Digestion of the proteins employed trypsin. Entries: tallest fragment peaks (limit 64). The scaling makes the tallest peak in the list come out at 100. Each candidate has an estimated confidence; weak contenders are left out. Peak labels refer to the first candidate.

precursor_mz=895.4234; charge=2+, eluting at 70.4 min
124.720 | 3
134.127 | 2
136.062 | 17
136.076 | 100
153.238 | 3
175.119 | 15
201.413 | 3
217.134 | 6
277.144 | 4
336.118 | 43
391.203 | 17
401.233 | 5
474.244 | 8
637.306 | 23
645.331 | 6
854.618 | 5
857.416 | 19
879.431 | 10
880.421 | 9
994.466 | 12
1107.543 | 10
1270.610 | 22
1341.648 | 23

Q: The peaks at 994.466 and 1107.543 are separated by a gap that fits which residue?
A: The gap equals 113.077 and corresponds to leucine or isoleucine (L/I), which has a residue mass of 113.084.

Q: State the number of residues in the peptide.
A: Peptide length = 15 residues.

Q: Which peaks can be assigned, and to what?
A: 175.119: y1, 474.244: y4, 637.306: y5, 879.431: y7, 994.466: y8, 1107.543: y9, 1270.610: y10, 1341.648: y11, 336.118: b3, 136.076: Y immonium

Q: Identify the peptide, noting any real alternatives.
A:
  DGYIAYIDELYNANR, 0.99